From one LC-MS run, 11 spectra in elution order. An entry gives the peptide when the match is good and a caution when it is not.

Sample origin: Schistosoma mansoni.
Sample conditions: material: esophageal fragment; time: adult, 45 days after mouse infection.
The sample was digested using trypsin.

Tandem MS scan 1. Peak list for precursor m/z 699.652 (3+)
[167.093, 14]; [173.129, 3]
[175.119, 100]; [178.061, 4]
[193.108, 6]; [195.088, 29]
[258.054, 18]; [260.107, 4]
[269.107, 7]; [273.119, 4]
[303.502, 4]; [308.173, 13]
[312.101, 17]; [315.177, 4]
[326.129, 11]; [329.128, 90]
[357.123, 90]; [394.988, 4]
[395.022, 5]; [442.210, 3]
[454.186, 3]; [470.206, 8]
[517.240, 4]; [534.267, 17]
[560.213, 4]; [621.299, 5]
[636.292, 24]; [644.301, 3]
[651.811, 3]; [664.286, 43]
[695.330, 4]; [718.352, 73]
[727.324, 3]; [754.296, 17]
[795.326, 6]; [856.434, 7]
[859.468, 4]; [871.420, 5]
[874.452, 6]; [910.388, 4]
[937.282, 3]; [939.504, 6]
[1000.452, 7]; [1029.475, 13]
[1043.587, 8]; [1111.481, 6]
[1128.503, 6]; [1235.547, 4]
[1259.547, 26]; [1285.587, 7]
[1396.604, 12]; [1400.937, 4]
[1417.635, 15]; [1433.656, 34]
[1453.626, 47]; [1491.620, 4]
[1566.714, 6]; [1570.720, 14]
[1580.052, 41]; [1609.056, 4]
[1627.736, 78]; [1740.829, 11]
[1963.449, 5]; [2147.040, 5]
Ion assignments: 175.119 is y1 +R, 534.267 is y4 +PFD, 621.299 is y5 +S, 718.352 is y6 +P, 874.452 is y7 +R, 651.811 is y11^2, 1433.656 is y12 +M, 1570.720 is y13 +H, 1627.736 is y14 +G, 1740.829 is y15 +L, 258.054 is b2 +C[+57.0215]N[-17.0265], 357.123 is b3 +V, 470.206 is b4 +L, 664.286 is b6 +GH, 795.326 is b7 +M, 273.119 is y2-NH3, 517.240 is y4-NH3, 856.434 is y7-H2O, 1029.475 is y9-NH3, 1285.587 is y11-NH3, 329.128 is a3, 442.210 is a4, 636.292 is a6, 167.093 is internal GH-CO, 195.088 is internal GH, 260.107 is internal MQ, 269.107 is internal HM, 308.173 is internal LGH, 326.129 is internal GHM, 454.186 is internal GHMQ
Leading candidate: C[+57.0215]N[-17.0265]VLGHMQQGDRPSPFDR (prob. 75%); or none of these (prob. 25%)

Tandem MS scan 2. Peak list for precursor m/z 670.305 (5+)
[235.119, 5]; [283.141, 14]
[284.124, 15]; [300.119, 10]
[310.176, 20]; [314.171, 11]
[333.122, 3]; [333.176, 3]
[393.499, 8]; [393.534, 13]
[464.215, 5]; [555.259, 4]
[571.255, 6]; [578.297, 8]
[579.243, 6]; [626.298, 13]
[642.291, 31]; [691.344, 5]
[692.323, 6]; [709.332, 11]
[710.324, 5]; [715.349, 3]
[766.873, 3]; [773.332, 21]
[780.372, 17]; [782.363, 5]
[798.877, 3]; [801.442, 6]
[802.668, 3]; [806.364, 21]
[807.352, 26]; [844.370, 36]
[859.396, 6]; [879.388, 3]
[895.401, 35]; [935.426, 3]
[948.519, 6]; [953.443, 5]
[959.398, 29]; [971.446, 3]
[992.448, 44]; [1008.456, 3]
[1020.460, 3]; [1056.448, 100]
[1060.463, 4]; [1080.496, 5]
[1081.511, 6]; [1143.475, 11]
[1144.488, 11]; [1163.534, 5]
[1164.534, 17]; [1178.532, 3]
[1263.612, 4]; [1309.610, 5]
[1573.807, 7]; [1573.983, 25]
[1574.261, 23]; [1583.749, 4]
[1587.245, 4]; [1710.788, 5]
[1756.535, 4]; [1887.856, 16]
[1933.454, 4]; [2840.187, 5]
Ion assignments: 310.176 is y2 +YK, 555.259 is y4 +NM, 626.298 is y5 +A, 773.332 is y6 +M[+15.9949], 844.370 is y7 +A, 959.398 is y8 +D, 1056.448 is y9 +P, 1143.475 is y10 +S, 464.215 is b4, 579.243 is b5 +D, 692.323 is b6 +L, 807.352 is b7 +D, 859.396 is b15^2, 953.443 is b17^2 +ST, 709.332 is y6-CH4SO, 780.372 is y7-CH4SO, 895.401 is y8-CH4SO, 992.448 is y9-CH4SO, 283.141 is b3-H2O, 284.124 is b3-NH3, 1887.856 is b17-H2O, 235.119 is internal PH, 300.119 is internal SPD, 333.122 is internal M[+15.9949]AN, 1144.488 is y10 isotope
Leading candidate: N[+0.9840]GKYDLDFKNPHSAESTWLSPDAM[+15.9949]ANMYK (prob. 90%)

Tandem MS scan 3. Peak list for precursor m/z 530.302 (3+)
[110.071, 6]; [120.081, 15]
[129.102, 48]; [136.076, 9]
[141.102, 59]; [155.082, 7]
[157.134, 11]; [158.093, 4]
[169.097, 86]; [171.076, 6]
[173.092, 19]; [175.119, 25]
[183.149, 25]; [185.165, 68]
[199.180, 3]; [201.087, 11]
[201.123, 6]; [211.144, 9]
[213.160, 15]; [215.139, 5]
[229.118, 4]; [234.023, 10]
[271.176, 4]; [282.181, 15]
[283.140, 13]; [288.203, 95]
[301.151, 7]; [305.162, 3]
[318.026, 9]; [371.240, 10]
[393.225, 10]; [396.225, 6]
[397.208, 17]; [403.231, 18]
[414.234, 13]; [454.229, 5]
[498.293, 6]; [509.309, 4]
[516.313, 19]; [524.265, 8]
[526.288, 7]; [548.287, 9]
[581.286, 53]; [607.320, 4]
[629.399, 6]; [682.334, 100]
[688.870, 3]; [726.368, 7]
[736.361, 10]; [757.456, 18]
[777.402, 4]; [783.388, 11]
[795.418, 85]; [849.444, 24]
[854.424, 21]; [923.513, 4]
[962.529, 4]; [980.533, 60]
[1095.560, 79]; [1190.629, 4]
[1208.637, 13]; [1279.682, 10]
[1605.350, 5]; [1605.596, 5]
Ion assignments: 175.119 is y1 +R, 393.225 is y3 +AF, 524.265 is y4 +M, 581.286 is y5 +G, 682.334 is y6 +T, 795.418 is y7 +L, 923.513 is y8 +K, 980.533 is y9 +G, 1095.560 is y10 +N[+0.9840], 548.287 is y10^2, 1208.637 is y11 +L, 1279.682 is y12 +A, 688.870 is y13^2 +P, 213.160 is b2 +VI, 158.093 is y1-NH3, 305.162 is y2-NH3, 777.402 is y7-H2O, 962.529 is y9-H2O, 1190.629 is y11-H2O, 185.165 is a2, 141.102 is internal PA-CO, 169.097 is internal PA, 183.149 is internal IP-CO, 201.123 is internal LN[+0.9840]-CO, 211.144 is internal IP, 215.139 is internal LT, 229.118 is internal LN[+0.9840], 282.181 is internal IPA, 301.151 is internal N[+0.9840]GK, 397.208 is internal PALN[+0.9840], 414.234 is internal LN[+0.9840]GK, 454.229 is internal PALN[+0.9840]G, 120.081 is immonium F
Leading candidate: VIPALN[+0.9840]GKLTGMAFR (prob. 99%)

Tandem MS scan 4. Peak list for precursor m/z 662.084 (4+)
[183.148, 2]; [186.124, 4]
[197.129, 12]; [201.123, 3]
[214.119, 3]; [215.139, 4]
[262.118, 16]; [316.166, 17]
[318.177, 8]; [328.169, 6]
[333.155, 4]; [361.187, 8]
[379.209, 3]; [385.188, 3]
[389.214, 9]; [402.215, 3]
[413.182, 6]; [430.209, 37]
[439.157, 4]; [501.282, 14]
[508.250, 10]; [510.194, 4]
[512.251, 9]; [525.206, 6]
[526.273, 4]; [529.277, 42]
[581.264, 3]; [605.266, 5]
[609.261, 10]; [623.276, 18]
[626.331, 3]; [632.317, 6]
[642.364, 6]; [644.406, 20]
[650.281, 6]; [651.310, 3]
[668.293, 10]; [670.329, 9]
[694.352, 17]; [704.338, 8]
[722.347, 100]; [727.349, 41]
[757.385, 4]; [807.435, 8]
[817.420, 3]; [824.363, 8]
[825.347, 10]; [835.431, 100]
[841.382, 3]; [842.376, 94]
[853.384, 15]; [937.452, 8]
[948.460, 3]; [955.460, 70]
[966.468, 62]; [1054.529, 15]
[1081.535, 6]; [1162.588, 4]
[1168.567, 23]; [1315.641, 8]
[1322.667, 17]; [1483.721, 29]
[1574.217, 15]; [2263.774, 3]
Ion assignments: 318.177 is y3 +GNK, 389.214 is y4 +A, 526.273 is y5 +H, 670.329 is y7 +GS, 727.349 is y8 +G, 842.376 is y9 +N[+0.9840], 955.460 is y10 +I, 1054.529 is y11 +V, 1168.567 is y12 +N, 1315.641 is y13 +F, 1483.721 is y15 +PA, 379.209 is b4, 508.250 is b5 +E, 623.276 is b6 +D, 722.347 is b7 +V, 835.431 is b8 +I, 966.468 is b9 +M, 1162.588 is b11 +PV, 824.363 is y9-H2O, 825.347 is y9-NH3, 413.182 is y9-NH3^2, 937.452 is y10-H2O, 605.266 is b6-H2O, 704.338 is b7-H2O, 817.420 is b8-H2O, 948.460 is b9-H2O, 694.352 is a7, 807.435 is a8, 186.124 is internal NV-CO, 197.129 is internal PV, 214.119 is internal NV, 262.118 is internal FN, 316.166 is internal PAF, 328.169 is internal MPV, 333.155 is internal AFN, 361.187 is internal FNV, 430.209 is internal PAFN, 439.157 is internal GHED, 529.277 is internal PAFNV, 626.331 is internal PVPAFN, 642.364 is internal PAFNVI
Leading candidate: LAGHEDVIMPVPAFNVIN[+0.9840]GGSHAGNK (prob. 99%)

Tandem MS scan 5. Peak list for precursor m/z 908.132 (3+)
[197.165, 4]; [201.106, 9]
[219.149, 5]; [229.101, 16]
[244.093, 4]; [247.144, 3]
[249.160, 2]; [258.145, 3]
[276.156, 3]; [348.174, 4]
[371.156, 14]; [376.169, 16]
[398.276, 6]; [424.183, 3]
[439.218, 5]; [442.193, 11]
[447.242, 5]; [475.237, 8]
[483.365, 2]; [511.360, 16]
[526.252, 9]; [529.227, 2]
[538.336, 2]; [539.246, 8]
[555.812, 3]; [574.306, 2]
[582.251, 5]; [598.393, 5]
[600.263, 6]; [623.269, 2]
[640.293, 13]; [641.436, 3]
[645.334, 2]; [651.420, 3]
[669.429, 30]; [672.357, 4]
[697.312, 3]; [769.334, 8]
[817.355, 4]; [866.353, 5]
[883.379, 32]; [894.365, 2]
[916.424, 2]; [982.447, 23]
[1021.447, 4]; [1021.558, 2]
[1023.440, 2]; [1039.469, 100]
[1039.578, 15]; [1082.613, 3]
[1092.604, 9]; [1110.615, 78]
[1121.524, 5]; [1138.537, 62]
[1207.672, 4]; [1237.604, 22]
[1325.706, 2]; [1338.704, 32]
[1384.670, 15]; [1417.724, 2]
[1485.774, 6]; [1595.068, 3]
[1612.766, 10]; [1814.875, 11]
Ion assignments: 276.156 is y2 +EK, 439.218 is y3 +Y, 526.252 is y4 +S, 640.293 is y5 +N, 769.334 is y6 +E, 883.379 is y7 +N, 442.193 is y7^2, 982.447 is y8 +V, 1039.469 is y9 +G, 1138.537 is y10 +V, 1237.604 is y11 +V, 1384.670 is y12 +F, 1612.766 is y14 +PM, 398.276 is b3 +[+57.0215]-KVI, 511.360 is b4 +I, 598.393 is b5 +S, 669.429 is b6 +A, 1039.578 is b10, 1110.615 is b11 +A, 555.812 is b11^2, 1207.672 is b12 +P, 1338.704 is b13 +M, 1485.774 is b14 +F, 258.145 is y2-H2O, 623.269 is y5-NH3, 376.169 is y6-H2O^2, 866.353 is y7-NH3, 651.420 is b6-H2O, 1021.558 is b10-H2O, 1092.604 is b11-H2O, 483.365 is a4, 641.436 is a6, 1082.613 is a11, 201.106 is internal PM-CO, 219.149 is internal FV-CO, 229.101 is internal PM, 244.093 is internal NE, 247.144 is internal FV, 371.156 is internal PSAD, 475.237 is internal PMFV, 539.246 is internal PSADAP, 574.306 is internal PMFVV
Leading candidate: [+57.0215]-KVIISAPSADAPMFVVGVNENSYEK (prob. 55%); or K[+57.0215]VIISAPSADAPMFVVGVNENSYEK (prob. 10%); or none of these (prob. 35%)
Same sequence; the site is what is uncertain.

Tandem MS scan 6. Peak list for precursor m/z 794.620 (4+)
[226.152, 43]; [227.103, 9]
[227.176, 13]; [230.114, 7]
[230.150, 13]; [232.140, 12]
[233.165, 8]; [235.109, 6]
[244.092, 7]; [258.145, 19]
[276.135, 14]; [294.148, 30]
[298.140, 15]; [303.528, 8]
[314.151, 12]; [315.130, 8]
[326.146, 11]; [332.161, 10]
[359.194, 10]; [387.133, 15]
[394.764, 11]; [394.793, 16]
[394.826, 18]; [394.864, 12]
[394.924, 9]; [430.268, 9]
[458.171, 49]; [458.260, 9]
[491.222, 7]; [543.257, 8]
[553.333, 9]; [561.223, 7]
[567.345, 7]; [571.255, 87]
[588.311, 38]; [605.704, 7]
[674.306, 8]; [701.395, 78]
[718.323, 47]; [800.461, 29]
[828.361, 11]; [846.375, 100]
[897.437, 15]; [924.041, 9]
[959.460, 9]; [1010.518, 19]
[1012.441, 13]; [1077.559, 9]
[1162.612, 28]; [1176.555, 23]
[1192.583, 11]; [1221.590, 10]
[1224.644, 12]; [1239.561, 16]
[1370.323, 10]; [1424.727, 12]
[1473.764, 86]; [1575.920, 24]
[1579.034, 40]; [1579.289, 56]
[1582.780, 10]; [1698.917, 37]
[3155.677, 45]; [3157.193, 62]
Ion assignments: 294.148 is y2 +M[+15.9949]K, 1239.561 is y10, 387.133 is b3 +C[+57.0215]PE, 458.171 is b4 +A, 571.255 is b5 +L, 718.323 is b6 +F, 846.375 is b7 +Q, 230.150 is y2-CH4SO, 430.268 is y4-CH4SO, 543.257 is a5, 258.145 is internal SGI, 298.140 is internal PEA, 314.151 is internal PSF-H2O, 332.161 is internal PSF
Leading candidate: C[+57.0215]PEALFQPSFLGMEASGIHETTYNSIM[+15.9949]K at M+1 (prob. 90%)

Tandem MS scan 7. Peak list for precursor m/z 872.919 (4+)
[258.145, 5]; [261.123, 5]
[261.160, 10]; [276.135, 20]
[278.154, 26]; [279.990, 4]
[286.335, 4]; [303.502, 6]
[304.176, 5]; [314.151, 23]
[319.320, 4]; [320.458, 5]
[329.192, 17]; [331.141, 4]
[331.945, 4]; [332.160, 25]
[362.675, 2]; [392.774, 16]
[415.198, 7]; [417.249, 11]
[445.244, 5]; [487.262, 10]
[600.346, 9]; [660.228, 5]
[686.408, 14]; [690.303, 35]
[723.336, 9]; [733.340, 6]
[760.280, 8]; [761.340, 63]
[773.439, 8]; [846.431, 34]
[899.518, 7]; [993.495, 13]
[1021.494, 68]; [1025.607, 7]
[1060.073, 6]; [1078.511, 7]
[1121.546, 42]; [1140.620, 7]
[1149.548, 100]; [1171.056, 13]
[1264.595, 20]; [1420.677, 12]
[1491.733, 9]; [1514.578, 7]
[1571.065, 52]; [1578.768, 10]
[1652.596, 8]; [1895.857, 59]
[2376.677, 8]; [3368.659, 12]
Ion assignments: 278.154 is y2 +MK, 1264.595 is y10, 1420.677 is y12 +GV, 1491.733 is y13 +A, 1578.768 is y14 +S, 1895.857 is y17 +GME, 1078.511 is y19^2 +FL, 304.176 is b2 +FR, 690.303 is b5 +C[+57.0215]PE, 761.340 is b6 +A, 1021.494 is b8 +LF, 1149.548 is b9 +Q, 261.123 is y2-NH3, 733.340 is a6, 993.495 is a8, 261.160 is internal LF, 276.135 is internal FQ, 314.151 is internal PSF-H2O, 332.160 is internal PSF, 445.244 is internal PSFL
Leading candidate: FRC[+57.0215]PEALFQPSFLGMESAGVH[+57.0215]ETTFNSIMK (prob. 35%); or none of these (prob. 65%)

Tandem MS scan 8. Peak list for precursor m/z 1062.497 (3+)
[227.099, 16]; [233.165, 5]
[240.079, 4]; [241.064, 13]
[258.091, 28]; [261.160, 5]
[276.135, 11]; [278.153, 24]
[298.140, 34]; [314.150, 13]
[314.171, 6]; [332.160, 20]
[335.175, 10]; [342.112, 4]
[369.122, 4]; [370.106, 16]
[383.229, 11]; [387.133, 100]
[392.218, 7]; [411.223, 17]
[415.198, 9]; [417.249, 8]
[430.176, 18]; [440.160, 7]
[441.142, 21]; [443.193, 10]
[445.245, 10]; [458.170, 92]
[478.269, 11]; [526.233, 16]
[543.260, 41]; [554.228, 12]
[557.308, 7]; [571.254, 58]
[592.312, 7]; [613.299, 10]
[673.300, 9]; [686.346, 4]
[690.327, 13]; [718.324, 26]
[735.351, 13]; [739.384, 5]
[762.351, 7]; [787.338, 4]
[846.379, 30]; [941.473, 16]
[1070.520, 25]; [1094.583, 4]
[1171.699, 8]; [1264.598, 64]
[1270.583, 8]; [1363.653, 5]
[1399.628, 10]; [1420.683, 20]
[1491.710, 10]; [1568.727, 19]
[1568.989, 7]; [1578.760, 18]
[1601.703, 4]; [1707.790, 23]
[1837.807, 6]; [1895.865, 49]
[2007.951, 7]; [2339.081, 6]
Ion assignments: 278.153 is y2 +MK, 478.269 is y4 +SI, 592.312 is y5 +N, 739.384 is y6 +F, 941.473 is y8 +TT, 1070.520 is y9 +E, 1264.598 is y10 +H[+57.0215], 1363.653 is y11 +V, 1420.683 is y12 +G, 1491.710 is y13 +A, 1578.760 is y14 +S, 1707.790 is y15 +E, 1895.865 is y17 +GM, 258.091 is b2 +C[+57.0215]P, 387.133 is b3 +E, 458.170 is b4 +A, 571.254 is b5 +L, 718.324 is b6 +F, 846.379 is b7 +Q, 240.079 is b2-H2O, 369.122 is b3-H2O, 440.160 is b4-H2O, 430.176 is a4, 543.260 is a5, 690.327 is a6, 233.165 is internal LF-CO, 261.160 is internal LF, 276.135 is internal FQ, 298.140 is internal PEA, 314.150 is internal PSF-H2O, 314.171 is internal EAL, 332.160 is internal PSF, 411.223 is internal PEAL, 445.245 is internal PSFL, 686.346 is internal PEALFQ
Leading candidate: C[+57.0215]PEALFQPSFLGMESAGVH[+57.0215]ETTFNSIMK (prob. 75%); or none of these (prob. 25%)

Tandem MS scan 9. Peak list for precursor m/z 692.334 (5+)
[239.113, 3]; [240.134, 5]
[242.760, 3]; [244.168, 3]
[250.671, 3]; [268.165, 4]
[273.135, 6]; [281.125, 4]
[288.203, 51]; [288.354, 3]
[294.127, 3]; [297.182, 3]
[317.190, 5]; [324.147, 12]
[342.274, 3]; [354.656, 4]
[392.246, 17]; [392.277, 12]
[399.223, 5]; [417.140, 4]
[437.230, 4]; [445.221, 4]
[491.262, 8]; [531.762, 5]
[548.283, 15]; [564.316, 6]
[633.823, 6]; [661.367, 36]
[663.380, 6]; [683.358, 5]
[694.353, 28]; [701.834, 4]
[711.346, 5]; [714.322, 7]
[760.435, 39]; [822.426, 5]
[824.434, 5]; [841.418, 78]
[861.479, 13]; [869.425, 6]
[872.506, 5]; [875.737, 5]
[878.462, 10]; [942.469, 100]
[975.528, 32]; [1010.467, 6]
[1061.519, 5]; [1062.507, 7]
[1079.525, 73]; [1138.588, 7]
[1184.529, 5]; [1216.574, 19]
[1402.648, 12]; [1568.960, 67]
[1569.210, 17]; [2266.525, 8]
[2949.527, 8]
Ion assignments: 288.203 is y2 +LR, 694.353 is y5 +YNE, 841.418 is y6 +F, 942.469 is y7 +T, 1079.525 is y8 +H, 1216.574 is y9 +H, 701.834 is y10^2 +W, 822.426 is y12^2 +KI, 711.346 is b6, 824.434 is b7 +I, 1138.588 is b10 +VTN, 1061.519 is y8-H2O, 1062.507 is y8-NH3, 239.113 is internal HT, 281.125 is internal E[+14.0157]H, 324.147 is internal WH, 417.140 is internal WDD, 437.230 is internal IWH, 491.262 is internal PIE[+14.0157]H, 548.283 is internal PIE[+14.0157]HG, 661.367 is internal PIE[+14.0157]HGI
Leading candidate: YPIE[+14.0157]HGIVTNWDDMEKIWHHTFYNELR (prob. 35%); or none of these (prob. 65%)

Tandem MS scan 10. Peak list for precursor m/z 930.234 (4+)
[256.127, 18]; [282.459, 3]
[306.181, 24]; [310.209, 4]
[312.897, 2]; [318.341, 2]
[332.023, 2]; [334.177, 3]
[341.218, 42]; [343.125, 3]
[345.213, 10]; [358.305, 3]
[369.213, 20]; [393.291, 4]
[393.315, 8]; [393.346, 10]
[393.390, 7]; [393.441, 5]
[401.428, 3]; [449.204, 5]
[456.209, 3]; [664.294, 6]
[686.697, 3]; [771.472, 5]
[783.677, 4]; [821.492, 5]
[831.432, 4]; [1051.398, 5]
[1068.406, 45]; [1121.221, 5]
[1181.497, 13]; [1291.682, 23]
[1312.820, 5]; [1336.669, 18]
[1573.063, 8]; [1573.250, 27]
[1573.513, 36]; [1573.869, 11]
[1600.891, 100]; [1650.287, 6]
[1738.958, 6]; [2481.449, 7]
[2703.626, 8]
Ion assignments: 345.213 is y3 +PTK, 771.472 is y7, 1291.682 is y11, 1600.891 is y14 +PLV, 334.177 is b2 +[+57.0215]-YL, 449.204 is b3 +D, 664.294 is b5 +NT, 1068.406 is b9, 1181.497 is b10 +I, 1051.398 is b9-NH3, 306.181 is a2, 256.127 is internal PTG, 341.218 is internal LNI, 369.213 is internal IPTG
Leading candidate: [+57.0215]-YLDNTSDSDIVELNIPTGIPLVYELDANLKPTK (prob. 40%); or none of these (prob. 60%)

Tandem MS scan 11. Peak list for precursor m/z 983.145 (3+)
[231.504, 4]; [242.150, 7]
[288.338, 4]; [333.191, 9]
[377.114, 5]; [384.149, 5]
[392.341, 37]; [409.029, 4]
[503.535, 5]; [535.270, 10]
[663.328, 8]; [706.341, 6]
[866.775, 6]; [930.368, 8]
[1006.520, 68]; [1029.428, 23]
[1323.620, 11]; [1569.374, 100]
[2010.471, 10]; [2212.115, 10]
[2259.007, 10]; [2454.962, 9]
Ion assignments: 333.191 is y2 +WK, 535.270 is y4 +AM, 663.328 is y5 +Q, 1006.520 is y8 +PFV, 377.114 is b3 +NM[+15.9949]D, 930.368 is b8, 1029.428 is b9 +V
Leading candidate: NM[+15.9949]DPLNDNVVALLQASNDPFVQAMWK at M+1 (prob. 85%); or none of these (prob. 15%)